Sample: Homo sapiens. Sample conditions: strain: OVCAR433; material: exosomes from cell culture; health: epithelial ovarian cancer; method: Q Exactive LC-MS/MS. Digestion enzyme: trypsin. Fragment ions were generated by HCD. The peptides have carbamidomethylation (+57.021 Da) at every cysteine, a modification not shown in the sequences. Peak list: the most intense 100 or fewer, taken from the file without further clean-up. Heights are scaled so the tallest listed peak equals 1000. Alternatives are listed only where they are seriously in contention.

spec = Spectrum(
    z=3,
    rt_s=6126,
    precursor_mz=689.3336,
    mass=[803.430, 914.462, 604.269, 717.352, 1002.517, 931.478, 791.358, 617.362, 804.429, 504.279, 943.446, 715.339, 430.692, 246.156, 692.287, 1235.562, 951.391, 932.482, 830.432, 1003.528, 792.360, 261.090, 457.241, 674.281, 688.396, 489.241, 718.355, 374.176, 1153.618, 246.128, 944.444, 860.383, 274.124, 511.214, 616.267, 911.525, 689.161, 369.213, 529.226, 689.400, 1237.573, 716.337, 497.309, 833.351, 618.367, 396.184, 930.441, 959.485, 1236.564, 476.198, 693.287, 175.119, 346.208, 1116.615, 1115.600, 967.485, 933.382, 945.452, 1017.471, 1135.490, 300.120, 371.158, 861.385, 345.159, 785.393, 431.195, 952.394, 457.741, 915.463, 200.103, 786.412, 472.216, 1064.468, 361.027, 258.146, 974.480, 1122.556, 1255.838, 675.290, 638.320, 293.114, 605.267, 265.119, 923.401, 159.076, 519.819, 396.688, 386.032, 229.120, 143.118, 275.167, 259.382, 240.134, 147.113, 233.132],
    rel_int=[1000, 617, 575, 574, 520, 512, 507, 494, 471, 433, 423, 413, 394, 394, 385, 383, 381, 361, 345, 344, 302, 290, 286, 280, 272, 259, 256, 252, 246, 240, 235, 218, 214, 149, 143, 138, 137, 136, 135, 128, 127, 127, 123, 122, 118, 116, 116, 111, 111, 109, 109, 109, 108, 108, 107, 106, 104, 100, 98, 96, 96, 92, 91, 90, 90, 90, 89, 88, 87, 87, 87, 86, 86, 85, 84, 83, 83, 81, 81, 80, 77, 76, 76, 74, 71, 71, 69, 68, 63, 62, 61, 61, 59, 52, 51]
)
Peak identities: 147.11 is y1, 275.17 is y2, 346.21 is y3, 504.28 is y5, 617.36 is y6, 803.43 is y8, 931.48 is y9, 1002.52 is y10, 1115.60 is y11, 638.32 is y12++, 300.12 is b3, 371.16 is b4, 529.23 is b6, 692.29 is b7, 791.36 is b8, 951.39 is b9, 1064.47 is b10, 1135.49 is b11, 258.15 is y2-NH3, 786.41 is y8-NH3, 914.46 is y9-NH3, 457.24 is y9-H2O++, 511.21 is b6-H2O, 674.28 is b7-H2O, 933.38 is b9-H2O, 159.08 is int GT, 200.10 is int AQ, 246.13 is int CL-CO, 265.12 is int TY, 274.12 is int CL, 345.16 is int CLA, 457.74 is y9-H2O++ M+1, 618.37 is y6 M+1, 675.29 is b7-H2O M+1, 693.29 is b7 M+1, 792.36 is b8 M+1, 804.43 is y8 M+1, 915.46 is y9-NH3 M+1, 932.48 is y9 M+1, 952.39 is b9 M+1, 1003.53 is y10 M+1
Best candidate: PSDAGTYVCLAQN[+0.9840]ALGTAQK
Confidence in the match: almost certain
Modified residues: deamidation on N13
Calculated monoisotopic mass: 2064.9786 Da
Mass error: +0.2 ppm
Cleavages seen: 14 of 19
From protein: Basement membrane-specific heparan sulfate proteoglycan core protein (HSPG2, P98160)
Precursor neutral mass: 2064.979 Da
Residues whose order the peaks leave open: P1-D3, G5-T6, N13-A14, G16-T17